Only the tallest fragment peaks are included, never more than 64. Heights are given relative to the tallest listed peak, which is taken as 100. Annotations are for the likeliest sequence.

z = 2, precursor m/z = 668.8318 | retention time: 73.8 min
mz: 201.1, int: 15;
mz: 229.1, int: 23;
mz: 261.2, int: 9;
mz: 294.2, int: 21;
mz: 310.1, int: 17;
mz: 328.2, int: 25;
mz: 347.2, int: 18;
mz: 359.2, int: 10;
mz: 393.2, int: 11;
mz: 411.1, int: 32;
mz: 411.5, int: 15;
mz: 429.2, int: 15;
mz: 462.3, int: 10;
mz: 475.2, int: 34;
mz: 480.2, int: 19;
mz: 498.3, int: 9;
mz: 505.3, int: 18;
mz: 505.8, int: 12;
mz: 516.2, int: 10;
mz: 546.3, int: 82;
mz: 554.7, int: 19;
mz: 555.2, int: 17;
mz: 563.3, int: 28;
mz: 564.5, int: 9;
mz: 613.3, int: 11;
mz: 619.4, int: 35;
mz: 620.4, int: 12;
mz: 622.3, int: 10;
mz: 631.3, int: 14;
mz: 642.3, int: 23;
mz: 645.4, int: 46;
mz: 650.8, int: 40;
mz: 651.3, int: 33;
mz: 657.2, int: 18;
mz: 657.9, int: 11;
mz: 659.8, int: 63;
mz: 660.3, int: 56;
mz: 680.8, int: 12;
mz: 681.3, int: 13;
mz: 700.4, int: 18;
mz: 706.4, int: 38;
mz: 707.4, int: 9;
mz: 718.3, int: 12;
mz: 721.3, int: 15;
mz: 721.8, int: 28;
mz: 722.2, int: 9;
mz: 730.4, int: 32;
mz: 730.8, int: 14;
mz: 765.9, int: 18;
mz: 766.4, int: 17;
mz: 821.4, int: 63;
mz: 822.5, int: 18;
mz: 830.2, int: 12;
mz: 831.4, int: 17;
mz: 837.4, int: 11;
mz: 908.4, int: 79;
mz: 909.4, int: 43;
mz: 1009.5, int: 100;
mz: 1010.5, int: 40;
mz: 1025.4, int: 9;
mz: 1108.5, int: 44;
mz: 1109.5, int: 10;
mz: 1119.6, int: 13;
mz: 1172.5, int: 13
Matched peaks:
  294.2 y2
  619.4 y5
  706.4 y6
  821.4 y7
  411.5 y7^2
  908.4 y8
  1009.5 y9
  1108.5 y10
  229.1 b2
  328.2 b3
  429.2 b4
  516.2 b5
  631.3 b6
  718.3 b7
  310.1 b3-H2O
  498.3 b5-H2O
  613.3 b6-H2O
  700.4 b7-H2O
  1025.4 b10-H2O
  1172.5 b11-H2O
  201.1 a2
  505.3 y4-NH3 or y9^2
  659.8 precursor-H2O^2
  620.4 y5 iso1
  707.4 y6 iso1
  822.5 y7 iso1
  909.4 y8 iso1
  1010.5 y9 iso1
  1109.5 y10 iso1
Ranking:
- EVVTSDSPDLFK: very high
Modifications: none; Monoisotopic mass: 1335.6558 Da; Error: -5.1 ppm; Intensity explained: 51%; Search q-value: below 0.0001; Organism: Prymnesium parvum; Residues the ladder does not order: E1-V2, P8-L10, F11-K12

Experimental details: Source species: Prymnesium parvum. Experimental condition: strain: 12B1; material: lyophilized cell pellet; extract: tryptic peptides (urea/SDS lysate). The proteins underwent trypsin digestion. Fragmentation was carried out by CID, with Orbitrap Fusion as the instrument. The fragment scans are low resolution (about ±0.5 m/z).